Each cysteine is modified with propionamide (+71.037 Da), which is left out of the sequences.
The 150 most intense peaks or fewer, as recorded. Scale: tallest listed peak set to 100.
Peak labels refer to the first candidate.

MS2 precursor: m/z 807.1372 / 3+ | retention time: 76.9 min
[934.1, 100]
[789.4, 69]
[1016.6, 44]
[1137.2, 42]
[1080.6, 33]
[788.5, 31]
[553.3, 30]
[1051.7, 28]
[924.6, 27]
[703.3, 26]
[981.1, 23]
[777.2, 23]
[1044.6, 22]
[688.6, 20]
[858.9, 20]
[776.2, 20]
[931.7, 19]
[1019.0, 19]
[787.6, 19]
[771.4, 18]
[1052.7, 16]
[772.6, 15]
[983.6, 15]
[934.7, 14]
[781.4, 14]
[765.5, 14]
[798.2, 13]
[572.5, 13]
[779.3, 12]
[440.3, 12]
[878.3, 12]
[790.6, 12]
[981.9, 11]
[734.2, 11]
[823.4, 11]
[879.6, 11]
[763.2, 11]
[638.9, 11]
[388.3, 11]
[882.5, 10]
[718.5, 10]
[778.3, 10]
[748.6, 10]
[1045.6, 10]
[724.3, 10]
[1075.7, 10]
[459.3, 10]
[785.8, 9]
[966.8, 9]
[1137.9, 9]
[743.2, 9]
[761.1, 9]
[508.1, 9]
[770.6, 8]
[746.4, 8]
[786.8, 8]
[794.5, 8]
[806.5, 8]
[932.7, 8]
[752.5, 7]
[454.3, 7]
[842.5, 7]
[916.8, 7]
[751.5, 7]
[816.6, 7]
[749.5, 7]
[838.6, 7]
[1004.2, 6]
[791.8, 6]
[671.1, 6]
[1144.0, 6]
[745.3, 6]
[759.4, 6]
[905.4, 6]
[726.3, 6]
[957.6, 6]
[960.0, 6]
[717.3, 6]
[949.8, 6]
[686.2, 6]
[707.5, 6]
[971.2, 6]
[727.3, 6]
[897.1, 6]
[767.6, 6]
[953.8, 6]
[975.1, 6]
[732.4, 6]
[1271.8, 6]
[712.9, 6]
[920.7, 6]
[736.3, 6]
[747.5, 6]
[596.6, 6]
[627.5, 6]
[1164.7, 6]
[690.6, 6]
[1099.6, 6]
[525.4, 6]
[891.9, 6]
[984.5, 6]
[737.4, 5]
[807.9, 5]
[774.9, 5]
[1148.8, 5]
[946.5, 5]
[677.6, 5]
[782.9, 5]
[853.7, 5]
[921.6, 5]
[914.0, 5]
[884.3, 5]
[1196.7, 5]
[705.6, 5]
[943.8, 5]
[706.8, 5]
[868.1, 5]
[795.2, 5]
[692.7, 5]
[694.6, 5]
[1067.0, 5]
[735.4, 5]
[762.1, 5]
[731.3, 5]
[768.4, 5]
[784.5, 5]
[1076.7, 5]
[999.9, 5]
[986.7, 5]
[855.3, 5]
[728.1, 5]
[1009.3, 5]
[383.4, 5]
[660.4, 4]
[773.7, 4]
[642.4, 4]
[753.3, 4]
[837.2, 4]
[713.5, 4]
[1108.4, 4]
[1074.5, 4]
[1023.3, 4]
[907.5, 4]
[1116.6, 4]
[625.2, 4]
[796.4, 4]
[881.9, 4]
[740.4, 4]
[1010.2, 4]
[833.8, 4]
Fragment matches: 388.3 = y4; 454.3 = b5; 459.3 = y5; 553.3 = b6; 572.5 = y6 or y11^2; 638.9 = b13^2; 688.6 = b14^2; 703.3 = y7; 765.5 = b8; 771.4 = y15^2; 858.9 = b17^2; 924.6 = b18^2; 931.7 = y9 or b10-H2O; 934.1 = y18^2; 981.1 = b19^2; 983.6 = y19^2; 1016.6 = b20^2; 1019.0 = y20^2; 1044.6 = y10; 1045.6 = y10 isotope; 1075.7 = y21^2; 1080.6 = b22^2; 1137.2 = b23^2; 1271.8 = y12
Call: IGVIAVPDIAAQQVLDLMLAAGIK (prob. 0.99)
Mods: none; Elemental formula: C110H191N27O31S; Theoretical neutral mass: 2418.3920 Da; Precursor mass error: -0.9 ppm; Matched intensity: 36%; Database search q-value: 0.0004; Order taken from the database: I1-V3, P7-D8, A10-Q12, L15-L17, A21-G22

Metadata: Experimental condition: run type: fraction series; organism: Methanosaeta and Candidatus Velamenicoccus archaeovorus (enrichment culture); material: cells; medium: methanogenic medium with limonene as carbon source; fraction: gel slice 01. The proteins were cleaved with trypsin. Fragmentation was carried out by CID, with LTQ Orbitrap Velos as the instrument. Fragment tolerance: 0.5 m/z.